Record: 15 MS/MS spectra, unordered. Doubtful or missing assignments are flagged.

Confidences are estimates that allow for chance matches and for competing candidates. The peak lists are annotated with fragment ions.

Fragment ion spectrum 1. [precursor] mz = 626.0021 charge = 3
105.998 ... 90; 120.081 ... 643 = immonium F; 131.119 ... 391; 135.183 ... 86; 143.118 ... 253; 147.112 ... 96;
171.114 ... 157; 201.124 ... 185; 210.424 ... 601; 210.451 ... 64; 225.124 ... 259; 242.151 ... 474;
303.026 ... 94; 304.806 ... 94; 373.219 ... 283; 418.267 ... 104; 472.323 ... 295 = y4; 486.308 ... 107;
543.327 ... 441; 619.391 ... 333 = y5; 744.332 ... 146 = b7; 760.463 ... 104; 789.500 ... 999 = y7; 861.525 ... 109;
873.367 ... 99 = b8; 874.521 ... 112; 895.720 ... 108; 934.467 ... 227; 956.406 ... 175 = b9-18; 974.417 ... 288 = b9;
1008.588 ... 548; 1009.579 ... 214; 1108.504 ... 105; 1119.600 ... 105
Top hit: DRAEASNETIGLFGLLR(+14.02) [unlikely]

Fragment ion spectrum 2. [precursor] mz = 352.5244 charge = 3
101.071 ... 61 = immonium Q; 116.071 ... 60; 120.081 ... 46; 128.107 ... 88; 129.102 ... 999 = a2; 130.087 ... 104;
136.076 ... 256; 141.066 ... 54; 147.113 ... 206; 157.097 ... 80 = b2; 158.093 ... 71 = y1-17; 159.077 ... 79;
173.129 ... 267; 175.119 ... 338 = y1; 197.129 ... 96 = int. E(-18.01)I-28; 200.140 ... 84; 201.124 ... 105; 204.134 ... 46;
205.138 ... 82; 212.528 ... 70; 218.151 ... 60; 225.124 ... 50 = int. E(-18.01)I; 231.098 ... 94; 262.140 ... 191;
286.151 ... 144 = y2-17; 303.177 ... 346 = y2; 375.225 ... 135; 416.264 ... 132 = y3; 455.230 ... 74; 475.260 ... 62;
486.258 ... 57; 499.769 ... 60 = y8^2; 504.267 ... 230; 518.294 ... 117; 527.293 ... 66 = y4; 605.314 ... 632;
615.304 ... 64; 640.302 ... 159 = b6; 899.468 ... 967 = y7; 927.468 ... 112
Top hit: GVSREE(-18.01)IQR [possible]; or GVSRE(-18.01)EIQR [unlikely]; or GVS(-18.01)REEIQR [unlikely]
Same sequence; the site is what is uncertain.

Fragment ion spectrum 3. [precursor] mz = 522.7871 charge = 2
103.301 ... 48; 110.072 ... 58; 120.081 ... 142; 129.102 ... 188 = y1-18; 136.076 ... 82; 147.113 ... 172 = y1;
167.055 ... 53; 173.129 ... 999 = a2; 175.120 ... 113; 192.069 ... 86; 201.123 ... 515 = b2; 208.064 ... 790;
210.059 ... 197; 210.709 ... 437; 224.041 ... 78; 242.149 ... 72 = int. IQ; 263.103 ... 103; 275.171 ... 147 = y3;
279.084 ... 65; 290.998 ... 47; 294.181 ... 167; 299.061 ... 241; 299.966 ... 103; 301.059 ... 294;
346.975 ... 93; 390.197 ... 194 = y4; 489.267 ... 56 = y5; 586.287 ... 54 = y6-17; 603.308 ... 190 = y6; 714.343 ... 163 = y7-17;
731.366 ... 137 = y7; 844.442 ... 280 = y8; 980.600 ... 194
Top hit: SIIQNVN(+0.98)GAK [confident]
Precursor mass error: -1.4 ppm
Bond coverage: 7 of 9
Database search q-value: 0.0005

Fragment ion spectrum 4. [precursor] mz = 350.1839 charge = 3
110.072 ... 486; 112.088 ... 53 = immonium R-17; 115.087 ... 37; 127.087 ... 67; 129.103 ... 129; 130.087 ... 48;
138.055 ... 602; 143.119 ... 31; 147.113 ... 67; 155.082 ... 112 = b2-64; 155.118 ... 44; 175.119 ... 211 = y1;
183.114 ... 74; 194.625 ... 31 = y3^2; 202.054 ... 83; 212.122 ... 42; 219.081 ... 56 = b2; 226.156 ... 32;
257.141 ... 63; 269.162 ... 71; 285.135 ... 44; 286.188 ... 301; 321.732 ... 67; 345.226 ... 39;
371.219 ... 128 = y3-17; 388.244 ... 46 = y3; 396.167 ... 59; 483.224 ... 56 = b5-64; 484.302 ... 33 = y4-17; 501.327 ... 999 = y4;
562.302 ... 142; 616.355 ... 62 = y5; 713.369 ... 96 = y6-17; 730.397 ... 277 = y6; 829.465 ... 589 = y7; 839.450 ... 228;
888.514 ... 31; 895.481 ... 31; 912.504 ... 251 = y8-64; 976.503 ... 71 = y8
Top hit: AM(+15.99)VNDIGRR with an M+1 precursor [confident]
Bond coverage: 7 of 8
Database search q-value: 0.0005

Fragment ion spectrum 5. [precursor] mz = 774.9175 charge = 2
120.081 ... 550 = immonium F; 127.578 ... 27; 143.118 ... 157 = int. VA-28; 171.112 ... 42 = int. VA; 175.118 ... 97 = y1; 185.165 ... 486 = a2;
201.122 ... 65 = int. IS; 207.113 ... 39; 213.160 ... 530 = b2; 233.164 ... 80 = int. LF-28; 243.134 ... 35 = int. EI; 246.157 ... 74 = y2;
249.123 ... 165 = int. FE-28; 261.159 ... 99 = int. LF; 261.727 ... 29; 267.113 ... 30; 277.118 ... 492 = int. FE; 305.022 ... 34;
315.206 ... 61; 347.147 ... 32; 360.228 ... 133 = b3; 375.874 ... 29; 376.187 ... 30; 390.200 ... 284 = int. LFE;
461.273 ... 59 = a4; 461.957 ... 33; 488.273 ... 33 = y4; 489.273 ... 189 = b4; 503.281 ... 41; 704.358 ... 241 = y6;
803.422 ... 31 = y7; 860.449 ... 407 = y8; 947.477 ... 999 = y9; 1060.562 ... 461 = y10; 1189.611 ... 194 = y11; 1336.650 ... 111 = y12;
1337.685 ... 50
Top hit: VLFEISGVSEE(+14.02)VAR [likely]; or VLFEISGVSE(+14.02)EVAR [unlikely]
Same sequence; the site is what is uncertain.

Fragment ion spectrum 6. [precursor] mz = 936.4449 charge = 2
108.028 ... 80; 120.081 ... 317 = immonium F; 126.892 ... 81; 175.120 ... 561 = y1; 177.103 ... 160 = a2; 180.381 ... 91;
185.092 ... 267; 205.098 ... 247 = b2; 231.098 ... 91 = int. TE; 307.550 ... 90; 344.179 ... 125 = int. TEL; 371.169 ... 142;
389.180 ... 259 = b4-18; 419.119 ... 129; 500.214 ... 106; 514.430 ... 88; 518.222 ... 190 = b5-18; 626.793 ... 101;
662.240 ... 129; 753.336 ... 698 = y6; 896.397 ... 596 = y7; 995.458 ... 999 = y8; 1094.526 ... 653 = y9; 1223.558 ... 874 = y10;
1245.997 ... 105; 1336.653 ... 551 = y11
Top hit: GFTTELEVVE(+14.02)GMQFDR [probable]
Precursor mass error: -1.0 ppm
Bond coverage: 8 of 15
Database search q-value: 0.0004

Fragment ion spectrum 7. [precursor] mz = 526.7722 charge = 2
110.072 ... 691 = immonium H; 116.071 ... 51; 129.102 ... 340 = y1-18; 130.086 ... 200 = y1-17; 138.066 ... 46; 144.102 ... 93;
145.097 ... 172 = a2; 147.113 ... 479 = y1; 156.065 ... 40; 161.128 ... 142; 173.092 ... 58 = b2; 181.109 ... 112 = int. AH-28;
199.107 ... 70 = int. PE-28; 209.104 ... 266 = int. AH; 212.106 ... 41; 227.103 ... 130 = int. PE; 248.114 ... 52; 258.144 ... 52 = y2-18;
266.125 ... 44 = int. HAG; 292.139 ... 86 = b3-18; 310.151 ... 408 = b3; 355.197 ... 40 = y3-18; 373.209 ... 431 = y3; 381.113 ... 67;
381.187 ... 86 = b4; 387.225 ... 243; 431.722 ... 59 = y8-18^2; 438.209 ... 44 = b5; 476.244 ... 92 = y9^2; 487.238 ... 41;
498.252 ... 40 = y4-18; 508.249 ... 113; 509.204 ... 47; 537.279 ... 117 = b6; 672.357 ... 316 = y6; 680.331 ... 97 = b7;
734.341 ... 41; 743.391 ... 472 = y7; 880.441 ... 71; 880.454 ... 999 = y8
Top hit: TAHAGVE(+14.02)PEK [probable]
Precursor mass error: +0.0 ppm
Bond coverage: 8 of 9
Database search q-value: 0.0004

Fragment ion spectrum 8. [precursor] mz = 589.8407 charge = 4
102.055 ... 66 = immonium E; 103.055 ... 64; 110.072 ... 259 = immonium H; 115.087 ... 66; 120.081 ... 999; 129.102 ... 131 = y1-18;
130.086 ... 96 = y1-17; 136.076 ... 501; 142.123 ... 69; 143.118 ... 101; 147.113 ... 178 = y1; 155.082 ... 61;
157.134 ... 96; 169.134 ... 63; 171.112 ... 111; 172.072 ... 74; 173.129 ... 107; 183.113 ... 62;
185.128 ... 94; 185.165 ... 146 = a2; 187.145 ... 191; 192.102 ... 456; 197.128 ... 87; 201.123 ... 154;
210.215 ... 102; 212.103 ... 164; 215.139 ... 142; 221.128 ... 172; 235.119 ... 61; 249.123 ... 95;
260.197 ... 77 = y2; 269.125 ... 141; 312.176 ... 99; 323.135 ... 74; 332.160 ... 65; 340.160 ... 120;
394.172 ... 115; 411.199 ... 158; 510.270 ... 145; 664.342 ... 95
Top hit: VLHLTREEIPHSIAVAIESIK with an M+1 precursor [possible]

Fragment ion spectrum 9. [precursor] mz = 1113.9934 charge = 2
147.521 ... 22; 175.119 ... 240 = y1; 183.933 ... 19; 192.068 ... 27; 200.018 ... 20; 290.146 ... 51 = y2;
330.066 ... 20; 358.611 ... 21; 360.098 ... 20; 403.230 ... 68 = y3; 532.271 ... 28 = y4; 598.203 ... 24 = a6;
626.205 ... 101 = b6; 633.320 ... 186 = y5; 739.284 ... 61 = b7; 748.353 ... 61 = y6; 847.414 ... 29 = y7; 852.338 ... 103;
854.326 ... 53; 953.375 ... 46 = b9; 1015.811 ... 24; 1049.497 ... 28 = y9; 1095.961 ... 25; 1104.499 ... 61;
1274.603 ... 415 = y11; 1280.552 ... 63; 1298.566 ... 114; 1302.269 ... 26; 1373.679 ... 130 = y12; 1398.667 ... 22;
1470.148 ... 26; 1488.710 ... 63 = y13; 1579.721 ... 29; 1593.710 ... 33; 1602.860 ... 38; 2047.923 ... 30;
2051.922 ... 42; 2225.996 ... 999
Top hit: ASENAEIDVPQAMVDTELDR + an aluminium ion in place of three protons (+23.958 Da) (site open) [probable]

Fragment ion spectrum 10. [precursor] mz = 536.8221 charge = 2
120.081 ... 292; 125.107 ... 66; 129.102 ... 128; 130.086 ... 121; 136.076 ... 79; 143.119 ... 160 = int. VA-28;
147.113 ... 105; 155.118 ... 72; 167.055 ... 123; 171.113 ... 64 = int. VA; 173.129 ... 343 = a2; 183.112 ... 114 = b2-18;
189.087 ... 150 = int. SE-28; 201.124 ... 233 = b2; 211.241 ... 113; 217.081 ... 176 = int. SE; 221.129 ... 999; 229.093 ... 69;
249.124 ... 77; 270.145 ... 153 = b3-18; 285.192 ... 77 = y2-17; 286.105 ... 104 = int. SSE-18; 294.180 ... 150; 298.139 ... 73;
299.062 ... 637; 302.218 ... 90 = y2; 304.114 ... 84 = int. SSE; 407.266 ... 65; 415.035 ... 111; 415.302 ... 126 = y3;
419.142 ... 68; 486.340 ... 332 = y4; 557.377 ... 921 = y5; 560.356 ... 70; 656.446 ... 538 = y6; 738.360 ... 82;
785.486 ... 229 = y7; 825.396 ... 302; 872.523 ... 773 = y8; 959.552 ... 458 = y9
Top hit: LSSEVAAILR(+14.02) [probable]
Precursor mass error: +0.8 ppm
Bond coverage: 8 of 9
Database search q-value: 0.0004

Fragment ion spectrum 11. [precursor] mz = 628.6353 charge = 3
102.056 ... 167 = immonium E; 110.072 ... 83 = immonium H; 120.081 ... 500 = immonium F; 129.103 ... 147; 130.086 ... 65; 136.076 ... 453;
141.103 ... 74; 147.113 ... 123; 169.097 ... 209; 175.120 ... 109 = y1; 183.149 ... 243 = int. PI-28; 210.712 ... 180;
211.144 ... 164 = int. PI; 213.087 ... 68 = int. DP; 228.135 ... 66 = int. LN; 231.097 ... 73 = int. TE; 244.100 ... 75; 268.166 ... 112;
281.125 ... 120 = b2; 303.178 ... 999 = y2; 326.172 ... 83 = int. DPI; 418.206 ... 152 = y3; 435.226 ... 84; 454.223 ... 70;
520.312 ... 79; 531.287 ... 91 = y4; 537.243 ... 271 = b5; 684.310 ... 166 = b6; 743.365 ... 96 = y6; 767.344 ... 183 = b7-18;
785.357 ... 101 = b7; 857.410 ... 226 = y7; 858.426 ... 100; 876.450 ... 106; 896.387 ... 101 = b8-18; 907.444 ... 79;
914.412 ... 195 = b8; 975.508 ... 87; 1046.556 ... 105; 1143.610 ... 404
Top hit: E(+14.02)HANAFTELNDPIDQR [probable]
Precursor mass error: +1.7 ppm
Bond coverage: 11 of 15
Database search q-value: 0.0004

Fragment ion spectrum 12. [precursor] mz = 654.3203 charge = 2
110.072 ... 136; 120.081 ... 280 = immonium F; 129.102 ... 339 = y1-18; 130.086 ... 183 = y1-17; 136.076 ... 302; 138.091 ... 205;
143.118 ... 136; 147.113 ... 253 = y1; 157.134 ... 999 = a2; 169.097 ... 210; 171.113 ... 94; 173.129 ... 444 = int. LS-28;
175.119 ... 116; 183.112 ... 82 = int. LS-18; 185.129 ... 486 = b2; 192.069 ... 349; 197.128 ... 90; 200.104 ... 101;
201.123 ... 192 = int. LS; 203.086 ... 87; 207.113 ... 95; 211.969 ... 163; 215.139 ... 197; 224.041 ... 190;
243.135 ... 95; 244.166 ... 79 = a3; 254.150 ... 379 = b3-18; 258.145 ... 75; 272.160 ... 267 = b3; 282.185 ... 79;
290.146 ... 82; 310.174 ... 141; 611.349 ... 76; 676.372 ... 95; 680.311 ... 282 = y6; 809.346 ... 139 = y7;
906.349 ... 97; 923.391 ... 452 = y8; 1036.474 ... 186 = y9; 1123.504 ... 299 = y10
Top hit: ALSLNET(-18.01)DGFMK [possible]; or ALSLNETD(-18.01)GFMK [unlikely]
Same sequence; the site is what is uncertain.

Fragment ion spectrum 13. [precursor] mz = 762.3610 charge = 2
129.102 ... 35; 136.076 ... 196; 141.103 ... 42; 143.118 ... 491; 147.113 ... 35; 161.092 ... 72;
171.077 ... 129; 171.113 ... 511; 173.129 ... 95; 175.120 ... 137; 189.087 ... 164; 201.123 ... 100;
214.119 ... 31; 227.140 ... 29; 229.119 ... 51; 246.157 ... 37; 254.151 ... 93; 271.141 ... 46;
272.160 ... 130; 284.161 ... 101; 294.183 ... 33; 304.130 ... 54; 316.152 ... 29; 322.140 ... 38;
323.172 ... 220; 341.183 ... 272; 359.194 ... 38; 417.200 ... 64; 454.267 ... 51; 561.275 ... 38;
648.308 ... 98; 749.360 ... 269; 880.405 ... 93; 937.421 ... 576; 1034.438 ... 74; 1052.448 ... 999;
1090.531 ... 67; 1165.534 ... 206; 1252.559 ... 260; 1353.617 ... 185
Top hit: no confident match

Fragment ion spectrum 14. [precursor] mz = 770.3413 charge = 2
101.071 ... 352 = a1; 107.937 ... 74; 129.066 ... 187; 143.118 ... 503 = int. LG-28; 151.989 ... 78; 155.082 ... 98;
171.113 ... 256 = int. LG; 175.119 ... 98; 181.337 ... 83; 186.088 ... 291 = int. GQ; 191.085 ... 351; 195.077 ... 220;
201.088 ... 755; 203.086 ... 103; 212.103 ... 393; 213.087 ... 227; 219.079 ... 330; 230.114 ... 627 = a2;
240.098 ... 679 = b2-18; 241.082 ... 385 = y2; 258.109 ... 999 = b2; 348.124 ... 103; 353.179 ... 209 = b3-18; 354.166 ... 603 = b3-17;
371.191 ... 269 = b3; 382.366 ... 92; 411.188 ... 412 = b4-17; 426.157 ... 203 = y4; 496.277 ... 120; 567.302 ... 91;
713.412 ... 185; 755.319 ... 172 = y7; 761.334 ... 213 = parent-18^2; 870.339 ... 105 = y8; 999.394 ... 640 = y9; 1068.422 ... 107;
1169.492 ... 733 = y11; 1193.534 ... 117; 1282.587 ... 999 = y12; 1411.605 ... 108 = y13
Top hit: QELGIEDETVGQEA + a sodium ion in place of a proton (+21.982 Da) (site open) [probable]

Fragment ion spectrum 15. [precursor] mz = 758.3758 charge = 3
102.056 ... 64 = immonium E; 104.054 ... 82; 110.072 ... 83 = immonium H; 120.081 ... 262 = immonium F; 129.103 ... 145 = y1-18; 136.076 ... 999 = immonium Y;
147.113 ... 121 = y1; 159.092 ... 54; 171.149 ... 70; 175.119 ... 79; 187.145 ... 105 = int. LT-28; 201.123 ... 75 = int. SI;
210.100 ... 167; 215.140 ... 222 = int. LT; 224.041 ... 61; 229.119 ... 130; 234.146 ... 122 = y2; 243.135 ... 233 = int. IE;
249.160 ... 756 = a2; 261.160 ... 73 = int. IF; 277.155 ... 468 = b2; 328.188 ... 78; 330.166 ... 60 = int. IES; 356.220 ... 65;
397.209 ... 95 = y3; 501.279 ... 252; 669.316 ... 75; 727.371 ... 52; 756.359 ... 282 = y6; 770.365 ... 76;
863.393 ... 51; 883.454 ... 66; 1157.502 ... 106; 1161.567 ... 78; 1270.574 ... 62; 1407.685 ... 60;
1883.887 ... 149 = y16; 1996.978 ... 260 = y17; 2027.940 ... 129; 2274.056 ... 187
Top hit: LYIESIFHLTN(+0.98)GQPFDYSK [likely]; or LYIESIFHLTNGQ(+0.98)PFDYSK [unlikely]
Same sequence; the site is what is uncertain.

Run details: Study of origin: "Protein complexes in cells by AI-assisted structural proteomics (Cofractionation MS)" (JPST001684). Origin (species): Bacillus subtilis subsp. subtilis str. 168. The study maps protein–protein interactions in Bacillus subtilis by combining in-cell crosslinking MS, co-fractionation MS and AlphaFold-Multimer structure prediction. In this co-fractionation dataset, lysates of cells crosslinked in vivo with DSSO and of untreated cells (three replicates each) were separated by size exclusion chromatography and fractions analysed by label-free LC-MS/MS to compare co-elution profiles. The peptides result from digestion with trypsin. MS/MS acquired on Q Exactive.